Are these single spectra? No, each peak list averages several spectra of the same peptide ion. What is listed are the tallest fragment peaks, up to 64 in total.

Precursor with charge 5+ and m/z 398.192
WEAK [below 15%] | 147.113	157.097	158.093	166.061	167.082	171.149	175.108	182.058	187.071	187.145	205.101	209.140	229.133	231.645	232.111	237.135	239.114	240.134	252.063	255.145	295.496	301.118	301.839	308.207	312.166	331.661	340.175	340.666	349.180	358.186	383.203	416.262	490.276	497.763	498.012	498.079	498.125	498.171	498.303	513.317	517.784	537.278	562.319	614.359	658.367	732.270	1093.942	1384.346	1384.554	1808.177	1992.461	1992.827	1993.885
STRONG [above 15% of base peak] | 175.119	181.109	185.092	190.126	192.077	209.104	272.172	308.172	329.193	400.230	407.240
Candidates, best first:
- HAH[Phospho]VVT[Phospho]TTTHKTLAGPR: very low
- HAH[Phospho]VVTT[Phospho]TTHKTLAGPR: very low
- HAH[Phospho]VVTTT[Phospho]THKTLAGPR: very low
- HAH[Phospho]VVTTTT[Phospho]HKTLAGPR: very low
The doubt is over which residue is modified.
From protein: Serine hydroxymethyltransferase (glyA, P0A825) | Protein's organism: Escherichia coli
Interpreted peaks (top candidate):
* 158.09 = y1-NH3
* 175.12 = y1
* 181.11 = a2
* 209.10 = b2
* 239.11 = int(TH)
* 255.15 = y2-NH3
* 272.17 = y2
* 312.17 = y3-NH3
* 329.19 = y3
* 383.20 = y4-NH3
* 400.23 = y4
* 513.32 = y5
* 614.36 = y6

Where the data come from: The sample under study is from Escherichia coli. Which fragmentation method? HCD.